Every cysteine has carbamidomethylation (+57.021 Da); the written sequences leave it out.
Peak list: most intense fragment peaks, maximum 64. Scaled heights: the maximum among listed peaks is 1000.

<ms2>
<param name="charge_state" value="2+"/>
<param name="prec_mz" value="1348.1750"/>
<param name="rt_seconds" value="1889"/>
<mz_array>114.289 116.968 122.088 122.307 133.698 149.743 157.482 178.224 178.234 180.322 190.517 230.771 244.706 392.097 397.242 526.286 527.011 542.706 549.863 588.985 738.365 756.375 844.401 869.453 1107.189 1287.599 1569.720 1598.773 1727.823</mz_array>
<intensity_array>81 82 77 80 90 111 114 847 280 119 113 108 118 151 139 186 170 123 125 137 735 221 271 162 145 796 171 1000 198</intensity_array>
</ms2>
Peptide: (ac)-LLQETELVEPLTPSGAMPNQAQMR (0.40)
Neutral mass: 2694.335 Da
Peak annotations:
* 844.401 = y7
* 1287.599 = y12
* 1598.773 = y15
* 1727.823 = y16
* 397.242 = b3
* 526.286 = b4
* 756.375 = b6
* 869.453 = b7
* 738.365 = b6-H2O

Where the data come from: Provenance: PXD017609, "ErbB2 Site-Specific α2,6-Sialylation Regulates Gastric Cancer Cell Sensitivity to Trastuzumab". organism=Homo sapiens. The proteins were cleaved with trypsin. The mass spectrometer used was Orbitrap Fusion, with HCD as the fragmentation method.